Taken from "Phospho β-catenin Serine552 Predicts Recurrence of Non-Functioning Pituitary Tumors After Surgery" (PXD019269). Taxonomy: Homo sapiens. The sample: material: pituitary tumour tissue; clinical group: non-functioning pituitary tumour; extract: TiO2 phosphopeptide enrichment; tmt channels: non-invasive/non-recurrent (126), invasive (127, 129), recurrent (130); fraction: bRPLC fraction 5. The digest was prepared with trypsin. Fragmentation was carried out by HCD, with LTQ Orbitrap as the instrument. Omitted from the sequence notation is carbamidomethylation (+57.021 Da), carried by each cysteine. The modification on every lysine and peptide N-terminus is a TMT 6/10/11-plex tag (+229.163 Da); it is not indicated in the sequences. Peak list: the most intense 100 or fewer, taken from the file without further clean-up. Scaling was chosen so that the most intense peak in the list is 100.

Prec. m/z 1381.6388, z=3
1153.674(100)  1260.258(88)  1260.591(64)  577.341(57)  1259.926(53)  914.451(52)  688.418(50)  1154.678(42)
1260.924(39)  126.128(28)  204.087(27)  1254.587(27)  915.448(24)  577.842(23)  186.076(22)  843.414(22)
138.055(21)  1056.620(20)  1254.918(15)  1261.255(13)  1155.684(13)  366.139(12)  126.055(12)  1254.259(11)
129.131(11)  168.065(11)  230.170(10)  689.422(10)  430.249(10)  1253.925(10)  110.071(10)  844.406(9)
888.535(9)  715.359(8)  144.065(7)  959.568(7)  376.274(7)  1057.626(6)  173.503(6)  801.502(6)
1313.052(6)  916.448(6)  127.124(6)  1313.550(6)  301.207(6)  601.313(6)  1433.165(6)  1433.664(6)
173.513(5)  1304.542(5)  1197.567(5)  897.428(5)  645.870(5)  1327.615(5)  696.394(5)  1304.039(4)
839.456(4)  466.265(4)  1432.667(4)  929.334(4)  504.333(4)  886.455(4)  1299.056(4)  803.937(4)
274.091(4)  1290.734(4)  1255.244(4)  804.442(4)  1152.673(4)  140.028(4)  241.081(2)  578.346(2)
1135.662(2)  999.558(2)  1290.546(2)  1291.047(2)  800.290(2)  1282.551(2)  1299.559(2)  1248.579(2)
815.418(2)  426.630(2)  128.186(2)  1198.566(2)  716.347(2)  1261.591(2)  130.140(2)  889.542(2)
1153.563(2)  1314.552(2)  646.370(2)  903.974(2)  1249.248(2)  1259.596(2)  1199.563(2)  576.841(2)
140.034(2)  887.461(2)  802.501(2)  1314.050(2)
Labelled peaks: y1+ = 376.274, y2+ = 504.333, y4+ = 688.418, y5+ = 801.502, y6+ = 888.535, y7+ = 959.568, y8+ = 1056.620, y9+ = 1153.674, y9++ = 577.341, y10+ = 1290.734, y10++ = 645.870, y11++ = 696.394, y13++ = 803.937, y14++ = 839.456, y15++ = 903.974, y24++ = 1432.667, b1+ = 301.207, b2+ = 430.249, b4+ = 601.313, b5+ = 715.359, b6+ = 843.414, b7+ = 914.451, b10+ = 1197.567, b22++ = 1313.052, y9-H2O+ = 1135.662, b7-NH3+ = 897.428, b22-H2O++ = 1304.039, a6+ = 815.418, a7+ = 886.455, ox HexNAc fragment = 138.055, ox HexNAc fragment = 144.065, ox HexNAc-2H2O = 168.065, ox HexNAc-H2O = 186.076, ox HexNAc = 204.087, ox HexHexNAc = 366.139, Y0+++ = 1259.926, Y1+++ = 1327.615, int. PPASL = 466.265, H immonium = 110.071, cleaved tag = 230.170, reporter = 126.128, reporter = 127.124, reporter = 129.131, reporter = 130.140, y9++ isotope = 577.842, y9++ 2nd isotope = 578.346, y10++ isotope = 646.370, y4+ isotope = 689.422, y5+ isotope = 802.501, y13++ isotope = 804.442, a7+ isotope = 887.461, y6+ isotope = 889.542, b7+ isotope = 915.448, b7+ 2nd isotope = 916.448, y8+ isotope = 1057.626, y9+ isotope = 1154.678, y9+ 2nd isotope = 1155.684, b10+ isotope = 1198.566, b10+ 2nd isotope = 1199.563, Y0+++ isotope = 1260.258, Y0+++ 2nd isotope = 1260.591, Y0+++ 3rd isotope = 1260.924, b22-H2O++ isotope = 1304.542, b22++ isotope = 1313.550, b22++ 2nd isotope = 1314.050, b22++ 3rd isotope = 1314.552, y24++ isotope = 1433.165, y24++ 2nd isotope = 1433.664
Candidate: AEGNNQAPGEEEEEEEEATNTHPPASLPSQK + O-linked sugar of composition HexNAc1Hex1 (+365.132 Da) (site open)
Estimated probability: 90%
Observed mass: 4141.895 Da